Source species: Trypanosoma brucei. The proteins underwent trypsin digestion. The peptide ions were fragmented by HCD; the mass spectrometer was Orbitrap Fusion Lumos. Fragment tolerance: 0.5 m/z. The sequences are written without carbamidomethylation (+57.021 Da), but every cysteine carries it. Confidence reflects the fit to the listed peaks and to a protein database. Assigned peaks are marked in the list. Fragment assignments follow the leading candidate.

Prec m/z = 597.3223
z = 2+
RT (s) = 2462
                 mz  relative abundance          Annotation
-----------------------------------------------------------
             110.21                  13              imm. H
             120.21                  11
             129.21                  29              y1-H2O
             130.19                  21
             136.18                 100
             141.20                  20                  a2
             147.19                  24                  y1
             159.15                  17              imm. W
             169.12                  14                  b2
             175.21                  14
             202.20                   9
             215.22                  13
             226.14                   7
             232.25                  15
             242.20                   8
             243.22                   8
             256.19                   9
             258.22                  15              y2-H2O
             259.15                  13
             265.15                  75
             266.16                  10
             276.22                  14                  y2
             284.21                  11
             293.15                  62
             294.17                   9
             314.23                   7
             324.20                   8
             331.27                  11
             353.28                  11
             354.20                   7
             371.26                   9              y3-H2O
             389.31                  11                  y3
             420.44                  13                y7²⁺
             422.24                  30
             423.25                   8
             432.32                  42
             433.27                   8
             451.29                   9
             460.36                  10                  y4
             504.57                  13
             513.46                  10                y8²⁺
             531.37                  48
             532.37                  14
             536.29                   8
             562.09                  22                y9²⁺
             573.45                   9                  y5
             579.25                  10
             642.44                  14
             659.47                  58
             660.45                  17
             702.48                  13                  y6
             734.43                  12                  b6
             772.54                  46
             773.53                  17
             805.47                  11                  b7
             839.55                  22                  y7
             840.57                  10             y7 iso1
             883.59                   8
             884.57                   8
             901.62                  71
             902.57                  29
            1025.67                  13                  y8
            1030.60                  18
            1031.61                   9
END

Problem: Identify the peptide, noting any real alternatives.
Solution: APWHELALEK (confidence 0.99)

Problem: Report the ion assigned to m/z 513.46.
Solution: m/z 513.46 is assigned as y8²⁺, that is, the last 8 residues (WHELALEK), charge 2+.